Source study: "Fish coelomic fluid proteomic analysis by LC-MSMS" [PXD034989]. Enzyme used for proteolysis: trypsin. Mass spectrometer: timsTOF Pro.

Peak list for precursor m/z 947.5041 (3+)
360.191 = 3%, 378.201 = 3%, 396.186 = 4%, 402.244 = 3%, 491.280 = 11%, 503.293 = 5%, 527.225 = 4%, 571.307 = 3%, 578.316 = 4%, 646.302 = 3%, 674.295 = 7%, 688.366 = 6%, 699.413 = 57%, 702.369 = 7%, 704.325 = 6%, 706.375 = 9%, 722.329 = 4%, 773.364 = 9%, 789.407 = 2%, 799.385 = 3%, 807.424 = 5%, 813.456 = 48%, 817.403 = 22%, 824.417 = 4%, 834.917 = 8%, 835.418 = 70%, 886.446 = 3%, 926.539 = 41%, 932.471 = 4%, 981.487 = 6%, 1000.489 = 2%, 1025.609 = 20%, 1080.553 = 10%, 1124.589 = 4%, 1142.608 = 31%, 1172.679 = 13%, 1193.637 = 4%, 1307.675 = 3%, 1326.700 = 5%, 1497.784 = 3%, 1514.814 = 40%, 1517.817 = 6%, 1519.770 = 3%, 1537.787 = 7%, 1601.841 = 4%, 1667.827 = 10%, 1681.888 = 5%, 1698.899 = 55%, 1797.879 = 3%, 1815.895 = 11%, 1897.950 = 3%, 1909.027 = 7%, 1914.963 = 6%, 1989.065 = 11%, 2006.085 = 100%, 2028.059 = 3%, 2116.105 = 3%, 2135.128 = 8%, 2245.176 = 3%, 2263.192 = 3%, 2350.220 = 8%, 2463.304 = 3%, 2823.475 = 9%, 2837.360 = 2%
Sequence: YTILSQEPPLPSPNMFVINPVTGGIR (confident)
Chemical formula: C130H206N32O37S
Calculated monoisotopic mass: 2839.4942 Da
Precursor error: -1.3 ppm
Backbone bonds with an ion: 17 of 25
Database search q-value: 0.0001
Residues the ladder does not order: Y1-I3, P9-L10, P13-N14, P20-V21, G23-R26
Ions assigned: 402.244 y4, 503.293 y5, 699.413 y7, 813.456 y8, 926.539 y9, 1025.609 y10, 1172.679 y11, 1514.814 y14, 1601.841 y15, 1698.899 y16, 1909.027 y18, 2006.085 y19, 2135.128 y20, 2263.192 y21, 2350.220 y22, 2463.304 y23, 378.201 b3, 491.280 b4, 578.316 b5, 706.375 b6, 835.418 b7, 932.471 b8, 1142.608 b10, 1326.700 b12, 1537.787 b14, 1815.895 b16, 1914.963 b17, 2028.059 b18, 1497.784 y14-NH3, 1989.065 y19-NH3, 2245.176 y21-H2O, 360.191 b3-H2O, 688.366 b6-H2O, 817.403 b7-H2O, 1124.589 b10-H2O, 1519.770 b14-H2O, 1797.879 b16-H2O, 1897.950 b17-NH3, 807.424 a7, 396.186 int(PSPN), 527.225 int(PSPNM), 674.295 int(PSPNMF)